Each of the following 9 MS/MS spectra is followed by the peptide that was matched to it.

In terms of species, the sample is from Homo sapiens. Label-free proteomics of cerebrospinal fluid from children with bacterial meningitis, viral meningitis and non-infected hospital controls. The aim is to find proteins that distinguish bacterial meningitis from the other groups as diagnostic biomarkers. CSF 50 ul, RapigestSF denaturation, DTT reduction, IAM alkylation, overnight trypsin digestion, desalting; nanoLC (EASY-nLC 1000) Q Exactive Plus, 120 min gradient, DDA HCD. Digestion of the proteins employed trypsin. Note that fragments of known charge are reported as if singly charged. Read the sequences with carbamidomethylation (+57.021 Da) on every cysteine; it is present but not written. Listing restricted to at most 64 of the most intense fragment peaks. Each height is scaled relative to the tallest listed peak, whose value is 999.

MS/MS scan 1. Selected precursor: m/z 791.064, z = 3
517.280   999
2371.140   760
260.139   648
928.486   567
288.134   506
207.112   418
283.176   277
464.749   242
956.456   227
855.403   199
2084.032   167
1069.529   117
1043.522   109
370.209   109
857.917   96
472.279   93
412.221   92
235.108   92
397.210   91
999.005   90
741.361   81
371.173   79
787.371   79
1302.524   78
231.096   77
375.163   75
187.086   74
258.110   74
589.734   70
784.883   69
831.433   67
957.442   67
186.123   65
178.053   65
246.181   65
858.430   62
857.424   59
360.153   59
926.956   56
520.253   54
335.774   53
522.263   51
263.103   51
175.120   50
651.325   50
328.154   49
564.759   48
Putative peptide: TWSPGKPFDQALDPAKDPCLK (0.90)
Bond coverage: 7 of 20 | Residues whose order the peaks leave open: T1-W2, P4-K6, P7-L12, A15-D17, P18-K21
Ion assignments: 517.28: y4 | 831.43: y7 | 928.49: y8 | 464.75: y8++ | 1043.52: y9 | 522.26: y9++ | 857.92: y15++ | 999.01: y18++ | 2084.03: y19 | 288.13: b2 | 375.16: b3 | 260.14: a2 | 186.12: GK internal | 283.18: PGK internal | 360.15: PFD internal | 370.21: SPGK internal | 371.17: PCL internal

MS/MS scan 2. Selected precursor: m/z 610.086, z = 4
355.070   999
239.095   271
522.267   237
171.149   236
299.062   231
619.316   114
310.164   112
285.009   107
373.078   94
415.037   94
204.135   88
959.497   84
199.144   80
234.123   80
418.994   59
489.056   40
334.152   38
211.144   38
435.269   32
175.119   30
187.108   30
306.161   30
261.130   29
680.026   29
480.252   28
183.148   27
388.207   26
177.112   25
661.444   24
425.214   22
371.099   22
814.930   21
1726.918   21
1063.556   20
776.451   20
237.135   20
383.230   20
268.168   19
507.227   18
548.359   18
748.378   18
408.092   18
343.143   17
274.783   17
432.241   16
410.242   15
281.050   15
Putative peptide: VVVHILDQNDLKPLFSPPSYR (0.90)
Bond coverage: 9 of 20 | Residues whose order the peaks leave open: V3-H4, D7-K12, P13-S16, S19-Y20
Ion assignments: 175.12: y1 | 425.21: y3 | 522.27: y4 | 619.32: y5 | 310.16: y5++ | 1063.56: y9 | 199.14: b2 | 435.27: b4 | 548.36: b5 | 661.44: b6 | 171.15: a2

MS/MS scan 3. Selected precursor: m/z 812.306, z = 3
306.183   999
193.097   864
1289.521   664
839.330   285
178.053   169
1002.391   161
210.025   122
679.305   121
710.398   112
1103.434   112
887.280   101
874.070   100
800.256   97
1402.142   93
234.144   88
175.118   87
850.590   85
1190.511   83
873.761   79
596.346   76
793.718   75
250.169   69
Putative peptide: [-17.0265]-QHM[+15.9949]DSDSSPSSSSTYCNQMMR (0.90)
Bond coverage: 7 of 20 | Residues whose order the peaks leave open: Q1-S7, P9-S13, N17-M20
Ion assignments: 175.12: y1 | 679.31: y5 | 839.33: y6 | 1002.39: y7 | 1103.43: y8 | 800.26: b7 | 887.28: b8

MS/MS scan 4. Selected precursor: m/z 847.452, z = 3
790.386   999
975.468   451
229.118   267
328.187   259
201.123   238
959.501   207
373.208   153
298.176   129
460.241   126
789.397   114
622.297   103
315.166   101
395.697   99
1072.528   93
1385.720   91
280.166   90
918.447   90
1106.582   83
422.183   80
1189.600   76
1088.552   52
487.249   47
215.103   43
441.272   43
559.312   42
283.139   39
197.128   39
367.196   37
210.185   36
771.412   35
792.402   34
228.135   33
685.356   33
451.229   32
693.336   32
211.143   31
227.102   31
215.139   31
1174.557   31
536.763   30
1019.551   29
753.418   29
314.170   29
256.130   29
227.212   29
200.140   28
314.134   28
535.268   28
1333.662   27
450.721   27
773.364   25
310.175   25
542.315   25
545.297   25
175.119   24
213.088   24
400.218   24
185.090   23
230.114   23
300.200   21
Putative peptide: SLNINVLHQSLSQFGITEVSPEK (0.90)
Bond coverage: 9 of 22 | Residues whose order the peaks leave open: S1-L2, I4-Q9, L11-F14, G15-I16, T17-E18, P21-K23
Ion assignments: 373.21: y3 | 460.24: y4 | 559.31: y5 | 789.40: y7 | 959.50: y9 | 201.12: b2 | 315.17: b3 | 1019.55: b9 | 1106.58: b10 | 1088.55: y10-H2O | 545.30: b10-NH3++ | 314.13: SPE internal

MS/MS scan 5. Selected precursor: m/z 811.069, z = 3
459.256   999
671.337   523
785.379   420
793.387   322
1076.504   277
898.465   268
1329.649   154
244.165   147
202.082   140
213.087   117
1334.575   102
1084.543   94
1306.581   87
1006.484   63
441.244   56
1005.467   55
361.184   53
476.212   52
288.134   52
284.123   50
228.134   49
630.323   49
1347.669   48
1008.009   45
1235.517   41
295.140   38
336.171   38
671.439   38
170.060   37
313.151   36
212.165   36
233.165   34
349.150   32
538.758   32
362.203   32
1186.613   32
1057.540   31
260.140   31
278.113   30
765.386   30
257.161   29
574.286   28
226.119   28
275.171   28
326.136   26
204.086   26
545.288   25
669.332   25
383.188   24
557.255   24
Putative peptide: [-17.0265]-QLYNKYPDAVATWLNPDPSQK (0.99)
Bond coverage: 12 of 20 | Residues whose order the peaks leave open: Q1-K5, P7-D8, V10-T12, Q20-K21
Ion assignments: 275.17: y2 | 362.20: y3 | 459.26: y4 | 574.29: y5 | 671.34: y6 | 336.17: y6++ | 785.38: y7 | 898.47: y8 | 1084.54: y9 | 630.32: b5 | 793.39: b6 | 1005.47: b8 | 1076.50: b9 | 538.76: b9++ | 1347.67: b12 | 257.16: y2-H2O | 441.24: y4-H2O | 557.26: y5-NH3 | 1329.65: b12-H2O | 213.09: PD internal | 228.13: LN internal | 260.14: TW-CO internal | 278.11: YN internal | 284.12: PDA internal | 288.13: TW internal | 295.14: PSQ-H2O internal | 313.15: PSQ internal

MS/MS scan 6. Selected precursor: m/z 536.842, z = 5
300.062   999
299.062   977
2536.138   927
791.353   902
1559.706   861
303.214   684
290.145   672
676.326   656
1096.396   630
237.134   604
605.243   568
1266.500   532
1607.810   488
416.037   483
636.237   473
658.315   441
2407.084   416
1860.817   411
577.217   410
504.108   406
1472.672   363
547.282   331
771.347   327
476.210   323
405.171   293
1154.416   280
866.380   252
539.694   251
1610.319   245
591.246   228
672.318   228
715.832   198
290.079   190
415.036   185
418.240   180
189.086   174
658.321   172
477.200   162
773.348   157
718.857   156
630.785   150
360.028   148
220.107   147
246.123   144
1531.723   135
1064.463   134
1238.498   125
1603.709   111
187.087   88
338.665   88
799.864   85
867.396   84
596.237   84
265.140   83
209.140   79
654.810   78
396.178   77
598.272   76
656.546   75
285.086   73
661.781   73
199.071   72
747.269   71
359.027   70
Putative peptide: GSEEYRAPRPQSEESWDEEDKR (0.90)
Bond coverage: 9 of 21 | Residues whose order the peaks leave open: G1-S2, E4-S12, S15-W16, K21-R22
Ion assignments: 303.21: y2 | 418.24: y3 | 547.28: y4 | 676.33: y5 | 338.67: y5++ | 791.35: y6 | 396.18: y6++ | 1064.46: y8 | 661.78: y10++ | 2407.08: y19 | 2536.14: y20 | 265.14: y4-H2O++ | 658.32: y5-H2O | 773.35: y6-H2O | 799.86: b14-H2O++

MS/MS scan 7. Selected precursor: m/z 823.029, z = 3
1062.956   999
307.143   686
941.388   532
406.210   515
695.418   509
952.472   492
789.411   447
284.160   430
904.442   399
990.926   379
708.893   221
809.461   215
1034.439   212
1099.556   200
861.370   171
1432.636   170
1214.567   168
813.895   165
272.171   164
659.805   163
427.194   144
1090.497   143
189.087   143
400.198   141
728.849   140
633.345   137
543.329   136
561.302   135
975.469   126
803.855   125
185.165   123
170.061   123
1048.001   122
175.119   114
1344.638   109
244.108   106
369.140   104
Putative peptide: GVWGSVCDDNWGEKEDQVVCK (0.90)
Bond coverage: 8 of 20 | Residues whose order the peaks leave open: G1-W3, C7-D8, D9-D16, Q17-V18, C20-K21
Ion assignments: 307.14: y2 | 406.21: y3 | 633.35: y5 | 803.86: y13++ | 941.39: y15++ | 990.93: y16++ | 1034.44: y17++ | 1062.96: y18++ | 400.20: b4 | 244.11: WG internal

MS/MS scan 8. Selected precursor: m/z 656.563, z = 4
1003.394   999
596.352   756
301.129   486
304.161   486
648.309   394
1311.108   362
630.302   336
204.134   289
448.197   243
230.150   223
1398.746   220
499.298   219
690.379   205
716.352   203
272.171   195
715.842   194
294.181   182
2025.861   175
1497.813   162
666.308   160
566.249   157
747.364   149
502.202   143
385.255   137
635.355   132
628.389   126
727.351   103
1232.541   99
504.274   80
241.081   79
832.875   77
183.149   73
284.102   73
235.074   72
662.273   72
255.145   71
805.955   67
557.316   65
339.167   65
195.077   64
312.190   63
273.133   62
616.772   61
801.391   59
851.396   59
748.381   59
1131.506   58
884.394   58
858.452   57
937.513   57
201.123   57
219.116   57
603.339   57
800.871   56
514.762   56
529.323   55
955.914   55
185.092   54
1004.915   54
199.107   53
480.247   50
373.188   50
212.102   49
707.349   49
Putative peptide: YHFVTPLTSM[+15.9949]VVTKPEDNEDER (0.99)
Bond coverage: 13 of 21 | Residues whose order the peaks leave open: Y1-H2, V4-T5, S9-M10, P15-D17, N18-D20, E21-R22
Ion assignments: 304.16: y2 | 662.27: y5 | 1003.39: y8 | 502.20: y8++ | 566.25: y9++ | 1232.54: y10 | 616.77: y10++ | 666.31: y11++ | 715.84: y12++ | 832.88: y14++ | 301.13: b2 | 448.20: b3 | 648.31: b5 | 373.19: b6++ | 858.45: b7 | 800.87: y14-CH4SO++ | 630.30: b5-H2O | 727.35: b6-H2O | 514.76: b9-H2O++ | 273.13: a2 | 199.11: TP internal | 201.12: VT internal | 230.15: TK internal | 235.07: SM[+15.9949] internal | 294.18: TPL-H2O internal | 312.19: TPL internal

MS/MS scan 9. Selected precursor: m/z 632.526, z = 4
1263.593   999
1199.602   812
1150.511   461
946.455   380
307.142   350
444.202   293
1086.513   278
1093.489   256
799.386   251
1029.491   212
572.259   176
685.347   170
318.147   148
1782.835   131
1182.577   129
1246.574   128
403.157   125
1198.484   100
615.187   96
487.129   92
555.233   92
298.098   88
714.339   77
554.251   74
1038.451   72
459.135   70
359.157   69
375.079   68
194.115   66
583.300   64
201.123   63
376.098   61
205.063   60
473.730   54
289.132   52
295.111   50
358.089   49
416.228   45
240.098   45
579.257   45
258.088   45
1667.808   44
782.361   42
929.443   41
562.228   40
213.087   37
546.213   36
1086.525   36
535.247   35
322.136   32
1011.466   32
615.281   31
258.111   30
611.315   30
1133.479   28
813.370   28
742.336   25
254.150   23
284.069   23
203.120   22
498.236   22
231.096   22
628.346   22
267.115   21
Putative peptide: CKPCPVAQSAMVCGSDGHSYTSK (0.90)
Bond coverage: 7 of 22 | Residues whose order the peaks leave open: C1-K2, P3-C4, Q8-V12, G14-K23
Ion assignments: 1038.45: y10 | 1198.48: y11 | 289.13: b2 | 546.21: b4 | 322.14: b5++ | 742.34: b6 | 813.37: b7 | 714.34: a6